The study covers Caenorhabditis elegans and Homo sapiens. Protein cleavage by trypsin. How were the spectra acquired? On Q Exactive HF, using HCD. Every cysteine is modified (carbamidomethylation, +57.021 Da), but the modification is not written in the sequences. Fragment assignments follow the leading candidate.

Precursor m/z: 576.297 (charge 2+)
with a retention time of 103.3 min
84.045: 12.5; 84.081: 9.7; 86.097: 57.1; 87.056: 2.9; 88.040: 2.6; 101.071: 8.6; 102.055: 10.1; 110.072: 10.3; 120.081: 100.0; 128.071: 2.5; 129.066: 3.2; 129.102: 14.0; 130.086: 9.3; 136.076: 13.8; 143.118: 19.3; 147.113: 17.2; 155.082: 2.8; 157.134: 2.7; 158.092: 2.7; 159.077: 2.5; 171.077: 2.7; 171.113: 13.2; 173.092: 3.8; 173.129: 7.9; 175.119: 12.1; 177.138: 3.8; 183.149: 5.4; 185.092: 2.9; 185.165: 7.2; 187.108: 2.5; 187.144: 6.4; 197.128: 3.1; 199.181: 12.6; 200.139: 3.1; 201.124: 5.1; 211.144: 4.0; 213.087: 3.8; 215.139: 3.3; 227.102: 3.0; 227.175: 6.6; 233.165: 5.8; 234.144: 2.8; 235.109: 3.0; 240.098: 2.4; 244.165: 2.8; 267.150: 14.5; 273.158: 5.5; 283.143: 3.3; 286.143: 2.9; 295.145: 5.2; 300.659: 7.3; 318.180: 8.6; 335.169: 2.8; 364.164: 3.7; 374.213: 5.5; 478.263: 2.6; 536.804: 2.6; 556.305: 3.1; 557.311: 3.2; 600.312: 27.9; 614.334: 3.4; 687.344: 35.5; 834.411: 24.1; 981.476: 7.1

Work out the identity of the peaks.
175.119: y1 +R, 374.213: y3 +QA, 600.312: y5 +PE, 300.659: y5 2+, 687.344: y6 +S, 834.411: y7 +F, 981.476: y8 +F, 171.113: b2 +GL, 318.180: b3 +F, 158.092: y1-NH3, 335.169: y6-H2O 2+, 143.118: a2, 185.092: int(SP), 227.102: int(PE), 235.109: int(FS), 267.150: int(FF-CO), 295.145: int(FF), 84.045: immonium E-H2O, 86.097: immonium L/I, 101.071: immonium Q, 102.055: immonium E, 120.081: immonium F

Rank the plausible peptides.
1. GLFFSPEQAR: 0.99

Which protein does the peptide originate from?
Chondroitin proteoglycan 1 (cpg-1, Q17802, Caenorhabditis elegans), residues 557 to 566.